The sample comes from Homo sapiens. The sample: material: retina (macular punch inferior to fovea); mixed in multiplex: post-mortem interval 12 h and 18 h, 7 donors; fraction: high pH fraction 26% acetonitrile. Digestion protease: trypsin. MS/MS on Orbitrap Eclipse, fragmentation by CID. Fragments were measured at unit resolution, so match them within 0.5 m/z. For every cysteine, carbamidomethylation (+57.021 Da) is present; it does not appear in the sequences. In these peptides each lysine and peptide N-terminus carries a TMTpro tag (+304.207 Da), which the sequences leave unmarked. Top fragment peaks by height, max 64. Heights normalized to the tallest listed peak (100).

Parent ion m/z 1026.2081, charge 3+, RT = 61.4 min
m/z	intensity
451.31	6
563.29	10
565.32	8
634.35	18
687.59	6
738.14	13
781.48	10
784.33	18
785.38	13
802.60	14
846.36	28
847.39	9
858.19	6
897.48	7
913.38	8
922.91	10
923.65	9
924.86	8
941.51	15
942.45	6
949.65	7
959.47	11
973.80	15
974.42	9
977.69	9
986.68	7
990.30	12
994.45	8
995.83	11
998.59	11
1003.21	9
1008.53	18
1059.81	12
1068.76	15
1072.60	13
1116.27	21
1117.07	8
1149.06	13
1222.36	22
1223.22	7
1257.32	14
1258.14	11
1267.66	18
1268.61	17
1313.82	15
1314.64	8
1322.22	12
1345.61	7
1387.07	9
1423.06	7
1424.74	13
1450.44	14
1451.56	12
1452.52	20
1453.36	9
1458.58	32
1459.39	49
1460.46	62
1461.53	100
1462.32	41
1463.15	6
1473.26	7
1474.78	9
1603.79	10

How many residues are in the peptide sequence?
Residues: 18.

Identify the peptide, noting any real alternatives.
- EEAPDILCLQETKCSENK (confidence 99%)

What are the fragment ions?
451.31 (y1), 563.29 (b2), 565.32 (y2), 634.35 (b3), 687.59 (y6^2), 781.48 (y4), 846.36 (b5), 847.39 (b5 iso1), 922.91 (y10^2), 941.51 (y5), 942.45 (y5 iso1), 959.47 (b6), 1003.21 (y11^2), 1059.81 (y12^2 or b13-H2O^2), 1068.76 (b13^2), 1072.60 (b7), 1116.27 (y13^2), 1149.06 (b14^2), 1222.36 (y15^2), 1313.82 (b17^2), 1322.22 (y17^2), 1345.61 (b9), 1474.78 (y7), 1603.79 (y8)

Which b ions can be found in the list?
b2, b3, b5, b6, b7, b9, b13, b14 and b17.

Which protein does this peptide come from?
DNA repair nuclease/redox regulator APEX1 (APEX1, P27695), residues 86 to 103.

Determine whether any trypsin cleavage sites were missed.
1, located after K13.

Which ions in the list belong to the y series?
y1, y2, y4, y5, y6, y7, y8, y10, y11, y13, y15 and y17.